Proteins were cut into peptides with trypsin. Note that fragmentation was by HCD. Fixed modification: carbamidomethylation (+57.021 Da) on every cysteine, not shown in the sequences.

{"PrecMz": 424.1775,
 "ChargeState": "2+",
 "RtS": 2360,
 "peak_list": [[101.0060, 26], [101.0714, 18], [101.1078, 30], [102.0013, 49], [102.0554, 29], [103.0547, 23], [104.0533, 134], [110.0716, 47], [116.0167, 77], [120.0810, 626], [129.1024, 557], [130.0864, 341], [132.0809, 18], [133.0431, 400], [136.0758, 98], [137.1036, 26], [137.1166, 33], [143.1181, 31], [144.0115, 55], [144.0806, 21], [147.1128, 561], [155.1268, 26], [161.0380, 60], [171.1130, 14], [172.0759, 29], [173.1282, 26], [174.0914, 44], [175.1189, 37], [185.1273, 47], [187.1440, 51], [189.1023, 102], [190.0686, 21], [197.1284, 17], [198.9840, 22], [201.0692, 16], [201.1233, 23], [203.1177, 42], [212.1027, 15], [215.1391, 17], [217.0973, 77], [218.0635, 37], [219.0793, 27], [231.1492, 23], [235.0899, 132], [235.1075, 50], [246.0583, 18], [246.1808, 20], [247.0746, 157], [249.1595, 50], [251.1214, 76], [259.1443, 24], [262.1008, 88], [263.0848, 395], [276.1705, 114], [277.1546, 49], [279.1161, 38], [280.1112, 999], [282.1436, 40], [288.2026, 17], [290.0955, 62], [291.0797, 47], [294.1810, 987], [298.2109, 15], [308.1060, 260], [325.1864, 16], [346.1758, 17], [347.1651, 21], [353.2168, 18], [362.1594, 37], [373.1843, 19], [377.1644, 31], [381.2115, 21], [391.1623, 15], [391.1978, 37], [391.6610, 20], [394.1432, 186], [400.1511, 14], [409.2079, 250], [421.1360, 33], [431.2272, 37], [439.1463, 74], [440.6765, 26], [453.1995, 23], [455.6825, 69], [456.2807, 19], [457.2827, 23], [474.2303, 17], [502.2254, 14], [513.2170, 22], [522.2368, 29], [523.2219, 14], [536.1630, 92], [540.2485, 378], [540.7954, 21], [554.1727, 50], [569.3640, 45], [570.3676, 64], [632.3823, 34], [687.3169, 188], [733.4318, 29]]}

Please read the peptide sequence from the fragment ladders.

The precursor at m/z 424.1775, charge 2+, has a neutral mass of 846.340 Da.

y series (read from the C-terminus; start 19.018, water plus a proton):
y1 147.1128: +128.0950 = K
y2 294.1810: +147.0682 = F
y3 409.2079: +115.0269 = D
y4 540.2485: +131.0406 = M
y5 687.3169: +147.0684 = F
The whole peptide (MH+) lies 160.03 above the last y ion, matching C(+57.02)

b ions read from the N-terminal end; the starting point is a proton (1.007):
b2 308.1060: +307.0987 = possibly C(+57.02) + F (order not shown)
b3 439.1463: +131.0403 = M
b4 554.1727: +115.0264 = D
Beyond the last b ion, up to the whole peptide (MH+, less water): 275.16 = possibly F + K (order not shown)

Match: CFMDFK, calculated mass 846.340 Da.

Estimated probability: 99%
Peak annotations: y(1) 147.11, y(2) 294.18, y(3) 409.21, y(4) 540.25, y(5) 687.32, b(2) 308.11, b(3) 439.15, b(4) 554.17, y(1)-H2O 129.10, y(1)-NH3 130.09, y(2)-H2O 276.17, y(2)-NH3 277.15, y(3)-H2O 391.20, y(4)-H2O 522.24, y(4)-NH3 523.22, b(2)-H2O 290.10, b(3)-H2O 421.14, b(4)-H2O 536.16, a(1) 133.04, a(2) 280.11, int(MD-CO) 219.08, int(MD) 247.07, int(FM-CO) 251.12, int(FM) 279.12, int(FMD) 394.14, K immonium 101.11, M immonium 104.05, F immonium 120.08